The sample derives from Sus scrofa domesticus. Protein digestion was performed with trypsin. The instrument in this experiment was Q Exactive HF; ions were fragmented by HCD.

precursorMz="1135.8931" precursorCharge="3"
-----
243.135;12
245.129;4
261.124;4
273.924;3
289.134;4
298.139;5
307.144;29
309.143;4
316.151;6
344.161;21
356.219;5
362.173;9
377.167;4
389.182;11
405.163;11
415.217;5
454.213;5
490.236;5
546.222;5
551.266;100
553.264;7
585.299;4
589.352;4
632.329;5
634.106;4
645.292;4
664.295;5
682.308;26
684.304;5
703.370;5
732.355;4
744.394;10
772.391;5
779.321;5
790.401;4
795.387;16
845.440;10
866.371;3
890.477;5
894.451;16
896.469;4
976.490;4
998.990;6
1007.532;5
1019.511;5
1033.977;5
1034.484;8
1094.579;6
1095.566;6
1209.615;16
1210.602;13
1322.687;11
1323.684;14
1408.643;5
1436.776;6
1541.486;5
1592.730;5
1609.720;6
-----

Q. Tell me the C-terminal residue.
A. The residue is lysine (K).

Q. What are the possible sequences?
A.
#1 LELPQYTSSDSSVDSPYTLIDSLVLMPFC(cam)K: 0.99

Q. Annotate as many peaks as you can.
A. {"307.144": "y2", "454.213": "y3", "551.266": "y4", "682.308": "y5", "795.387": "y6", "894.451": "y7", "1007.532": "y8", "1094.579": "y9", "1209.615": "y10", "1322.687": "y11", "243.135": "b2", "356.219": "b3", "744.394": "b6", "845.440": "b7", "1019.511": "b9", "1609.720": "b15", "289.134": "y2-H2O", "245.129": "int. PF", "261.124": "int. PY", "298.139": "int. IDS-H2O", "316.151": "int. IDS", "344.161": "int. PYT-H2O", "362.173": "int. PYT", "389.182": "int. PQY", "405.163": "int. PFC(cam)", "415.217": "int. DSLV", "664.295": "int. PQYTSS", "703.370": "int. PYTLID", "1323.684": "y11 iso1"}

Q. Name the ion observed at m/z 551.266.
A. m/z 551.266 corresponds to y4, i.e. the last 4 residues (PFCK), charge 1+.

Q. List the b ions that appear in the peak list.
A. b2, b3, b6, b7, b9 and b15.